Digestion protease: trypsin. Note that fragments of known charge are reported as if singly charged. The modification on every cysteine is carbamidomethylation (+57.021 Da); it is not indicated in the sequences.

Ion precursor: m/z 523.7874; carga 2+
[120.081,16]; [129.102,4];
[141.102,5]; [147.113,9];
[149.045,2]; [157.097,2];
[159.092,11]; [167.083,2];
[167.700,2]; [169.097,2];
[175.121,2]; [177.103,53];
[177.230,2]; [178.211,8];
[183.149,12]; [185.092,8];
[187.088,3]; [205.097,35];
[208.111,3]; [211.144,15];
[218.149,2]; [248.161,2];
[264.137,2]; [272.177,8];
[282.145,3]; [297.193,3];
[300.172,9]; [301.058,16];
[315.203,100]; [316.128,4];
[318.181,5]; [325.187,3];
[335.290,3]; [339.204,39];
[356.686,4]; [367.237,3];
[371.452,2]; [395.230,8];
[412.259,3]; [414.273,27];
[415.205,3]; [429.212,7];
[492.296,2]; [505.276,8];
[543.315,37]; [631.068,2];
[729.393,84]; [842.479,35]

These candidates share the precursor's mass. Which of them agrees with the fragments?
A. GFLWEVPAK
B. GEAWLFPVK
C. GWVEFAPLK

Answer: A

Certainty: very strong, 99%
Marked peaks:
- 315.203: y3
- 729.393: y6
- 177.103: a2
- 543.315: y5
- 842.479: y7
- 205.097: b2
- 414.273: y4
- 120.081: immonium F
- 159.092: immonium W
- 147.113: y1
- 300.172: b3-H2O
- 429.212: internal LWE
- 141.102: internal PA-CO
- 318.181: b3
- 316.128: internal WE
- 129.102: y1-H2O
- 356.686: y6-NH3^2
- 297.193: y3-H2O
- 187.088: b2-H2O
- 169.097: internal PA
- 218.149: y2